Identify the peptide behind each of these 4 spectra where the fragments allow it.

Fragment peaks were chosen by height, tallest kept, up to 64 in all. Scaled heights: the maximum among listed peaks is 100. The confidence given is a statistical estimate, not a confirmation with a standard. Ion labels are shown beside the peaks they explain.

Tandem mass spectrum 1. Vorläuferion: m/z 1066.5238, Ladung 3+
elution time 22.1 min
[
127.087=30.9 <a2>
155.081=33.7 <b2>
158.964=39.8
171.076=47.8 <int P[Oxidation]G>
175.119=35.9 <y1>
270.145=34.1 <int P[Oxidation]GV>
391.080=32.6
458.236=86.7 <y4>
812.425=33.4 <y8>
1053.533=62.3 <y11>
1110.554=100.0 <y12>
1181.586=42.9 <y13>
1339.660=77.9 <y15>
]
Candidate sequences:
- GPSGPP[Oxidation]GPDGNKGEP[Oxidation]GVVGAVGTAGPSGPSGLPGER (prob. 0.30)

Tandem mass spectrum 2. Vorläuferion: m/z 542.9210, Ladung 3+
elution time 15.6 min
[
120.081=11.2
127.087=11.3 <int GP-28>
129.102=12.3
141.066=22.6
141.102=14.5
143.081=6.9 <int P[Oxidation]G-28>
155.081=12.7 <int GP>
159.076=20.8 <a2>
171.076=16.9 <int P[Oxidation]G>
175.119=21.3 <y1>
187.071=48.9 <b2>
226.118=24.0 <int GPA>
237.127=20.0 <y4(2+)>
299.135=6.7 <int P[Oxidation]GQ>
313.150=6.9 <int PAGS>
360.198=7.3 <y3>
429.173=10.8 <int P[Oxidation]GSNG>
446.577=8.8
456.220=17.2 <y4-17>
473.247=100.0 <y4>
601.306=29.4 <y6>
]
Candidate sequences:
- GEVGPAGSP[Oxidation]GSNGAP[Oxidation]GQR (prob. 0.35)

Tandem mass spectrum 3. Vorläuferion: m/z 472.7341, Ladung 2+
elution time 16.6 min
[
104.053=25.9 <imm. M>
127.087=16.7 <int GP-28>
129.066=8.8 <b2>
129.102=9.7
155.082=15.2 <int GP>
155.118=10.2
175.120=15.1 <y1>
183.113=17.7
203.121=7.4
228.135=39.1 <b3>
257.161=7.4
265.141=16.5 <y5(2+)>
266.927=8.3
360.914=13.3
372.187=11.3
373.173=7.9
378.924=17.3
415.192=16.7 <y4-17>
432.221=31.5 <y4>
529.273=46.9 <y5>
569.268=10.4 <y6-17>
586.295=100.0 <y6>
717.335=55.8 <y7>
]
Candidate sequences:
- AGVMGPP[Oxidation]GSR (prob. 0.70)

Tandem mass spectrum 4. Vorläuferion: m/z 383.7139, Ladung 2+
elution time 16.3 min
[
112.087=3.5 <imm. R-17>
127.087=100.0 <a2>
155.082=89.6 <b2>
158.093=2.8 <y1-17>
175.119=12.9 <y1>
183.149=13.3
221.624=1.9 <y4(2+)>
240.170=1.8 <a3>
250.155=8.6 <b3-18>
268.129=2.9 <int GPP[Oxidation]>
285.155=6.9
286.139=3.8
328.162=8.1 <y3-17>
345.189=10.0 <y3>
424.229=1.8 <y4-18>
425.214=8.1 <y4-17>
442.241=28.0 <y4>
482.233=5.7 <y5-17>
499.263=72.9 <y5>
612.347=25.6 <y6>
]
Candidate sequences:
- GPIGPP[Oxidation]GR (prob. 0.75)

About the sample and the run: Sampled organism(s): Homo sapiens. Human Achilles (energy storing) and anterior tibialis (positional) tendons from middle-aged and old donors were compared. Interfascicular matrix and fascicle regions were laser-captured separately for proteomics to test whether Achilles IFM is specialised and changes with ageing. Proteolysis: trypsin. Instrument: Q Exactive.